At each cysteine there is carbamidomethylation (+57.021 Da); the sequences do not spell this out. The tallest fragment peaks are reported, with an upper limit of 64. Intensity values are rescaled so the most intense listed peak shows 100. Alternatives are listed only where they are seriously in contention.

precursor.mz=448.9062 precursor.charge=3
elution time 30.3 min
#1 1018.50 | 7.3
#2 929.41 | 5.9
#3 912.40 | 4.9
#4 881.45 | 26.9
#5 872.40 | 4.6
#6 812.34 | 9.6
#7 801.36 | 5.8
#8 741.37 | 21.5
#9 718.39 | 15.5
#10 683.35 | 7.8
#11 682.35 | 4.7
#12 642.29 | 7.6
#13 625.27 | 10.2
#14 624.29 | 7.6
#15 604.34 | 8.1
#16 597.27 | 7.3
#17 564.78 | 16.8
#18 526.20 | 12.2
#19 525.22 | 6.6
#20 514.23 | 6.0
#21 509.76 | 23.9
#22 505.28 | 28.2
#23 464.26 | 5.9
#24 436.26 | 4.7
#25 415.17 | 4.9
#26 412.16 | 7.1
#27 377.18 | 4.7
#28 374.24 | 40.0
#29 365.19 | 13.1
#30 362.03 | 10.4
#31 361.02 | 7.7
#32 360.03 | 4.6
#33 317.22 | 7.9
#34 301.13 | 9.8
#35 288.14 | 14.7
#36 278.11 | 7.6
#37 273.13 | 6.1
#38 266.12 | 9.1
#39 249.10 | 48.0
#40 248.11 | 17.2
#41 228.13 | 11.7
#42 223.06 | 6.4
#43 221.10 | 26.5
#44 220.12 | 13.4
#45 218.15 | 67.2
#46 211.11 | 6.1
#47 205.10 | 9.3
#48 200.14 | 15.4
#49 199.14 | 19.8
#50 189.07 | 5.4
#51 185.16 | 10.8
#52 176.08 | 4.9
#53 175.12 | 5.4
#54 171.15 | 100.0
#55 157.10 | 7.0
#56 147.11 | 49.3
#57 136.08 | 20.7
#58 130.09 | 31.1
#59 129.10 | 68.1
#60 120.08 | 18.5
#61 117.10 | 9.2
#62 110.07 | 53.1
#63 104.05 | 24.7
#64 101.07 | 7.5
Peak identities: y1 at 147.11, y2 at 218.15, y3 at 317.22, y4 at 374.24, y5 at 505.28, y6 at 604.34, y7 at 718.39, y8 at 881.45, y9 at 1018.50, y9^2 at 509.76, b2 at 199.14, b4 at 464.26, b6 at 741.37, y1-H2O at 129.10, y1-NH3 at 130.09, y2-H2O at 200.14, a2 at 171.15, a4 at 436.26, GV internal at 157.10, MG internal at 189.07, VQ internal at 228.13, QH internal at 266.12, HY-CO internal at 273.13, YN internal at 278.11, VMG internal at 288.14, HY internal at 301.13, VQH internal at 365.19, YNV internal at 377.18, HYN internal at 415.17, Q immonium at 101.07, M immonium at 104.05, H immonium at 110.07, Y immonium at 136.08
Ranked matches:
1. VVQHYNVMGVAK	99%
Elemental formula: C60H97N17O16S; Error: -3.9 ppm; Bonds covered: 10 of 11; Species: Nitrospira moscoviensis; Measured neutral mass: 1343.697 Da; Order taken from the database: none

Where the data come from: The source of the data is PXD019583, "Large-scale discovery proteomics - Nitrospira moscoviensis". The specimen is from Nitrospira moscoviensis. Conditions of this sample: run type: fraction series; strain: M-1; genome: NZ_CP011801.1; material: cells; medium: NOB mineral salts medium with nitrite; setting: membrane bioreactor, steady state; extract: soluble protein fraction, high pH reversed-phase fractionated; fraction: high pH fraction 5. Digestion was done with trypsin. Instrument = Q Exactive.